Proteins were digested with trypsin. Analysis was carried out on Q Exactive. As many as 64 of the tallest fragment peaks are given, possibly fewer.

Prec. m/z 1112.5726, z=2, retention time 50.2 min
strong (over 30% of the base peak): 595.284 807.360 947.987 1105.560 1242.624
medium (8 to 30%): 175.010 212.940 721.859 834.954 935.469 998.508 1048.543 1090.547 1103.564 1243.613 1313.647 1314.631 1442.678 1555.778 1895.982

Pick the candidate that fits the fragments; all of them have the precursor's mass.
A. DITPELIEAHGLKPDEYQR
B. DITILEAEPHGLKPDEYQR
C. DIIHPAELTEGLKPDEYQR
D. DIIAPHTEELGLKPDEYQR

Answer: A

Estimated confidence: high, 99%
Peaks accounted for:
ion	m/z
y4	595.284
y12++	721.859
y6	807.360
y14++	834.954
y7	935.469
y16++	947.987
y17++	998.508
y8	1048.543
parent-H2O++	1103.564
y9	1105.560
y10	1242.624
y11	1313.647
y12	1442.678
y13	1555.778